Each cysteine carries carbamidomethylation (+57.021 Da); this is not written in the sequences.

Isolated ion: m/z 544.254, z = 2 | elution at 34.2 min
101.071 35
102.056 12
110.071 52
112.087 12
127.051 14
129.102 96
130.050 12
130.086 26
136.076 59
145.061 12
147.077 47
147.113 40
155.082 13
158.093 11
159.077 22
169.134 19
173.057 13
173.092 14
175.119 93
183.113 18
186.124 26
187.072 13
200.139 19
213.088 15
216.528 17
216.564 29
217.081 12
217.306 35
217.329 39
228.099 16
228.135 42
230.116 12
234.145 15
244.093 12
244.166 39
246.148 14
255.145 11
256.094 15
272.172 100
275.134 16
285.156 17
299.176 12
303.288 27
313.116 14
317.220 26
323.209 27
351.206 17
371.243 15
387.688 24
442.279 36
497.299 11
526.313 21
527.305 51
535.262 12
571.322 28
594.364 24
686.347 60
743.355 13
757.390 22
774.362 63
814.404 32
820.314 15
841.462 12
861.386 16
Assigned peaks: y1 at 175.119, y2 at 272.172, y3 at 371.243, y4 at 442.279, y5 at 571.322, y6 at 686.347, y7 at 757.390, y8 at 814.404, b2 at 173.057, y1-NH3 at 158.093, y2-NH3 at 255.145, b3-H2O at 256.094, b4-H2O at 313.116, a2 at 145.061, int(TGA) at 230.116, int(GAD) at 244.093, Imm-E at 102.056, Imm-R-NH3 at 112.087
Shortlist: {"GDTGADEAVPR": "almost certain"}
Modifications: none | Elemental formula: C43H70N14O19 | Calculated monoisotopic mass: 1086.4942 Da | Explained intensity: 30% | Bonds covered: 9 of 10 | Source protein: DOMON domain-containing protein FRRS1L (FRRS1L, Q9P0K9) | Protein positions: 48-58 | Taxon: Homo sapiens | Precursor neutral mass: 1086.493 Da | Order not fixed by the main ion series: G1-D2

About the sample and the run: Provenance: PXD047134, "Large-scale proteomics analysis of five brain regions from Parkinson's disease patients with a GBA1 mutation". Sample: Homo sapiens. Recorded for this sample: material: brain tissue; clinical group: control. Protease used: trypsin. Fragmentation by HCD; spectra measured on Q Exactive HF.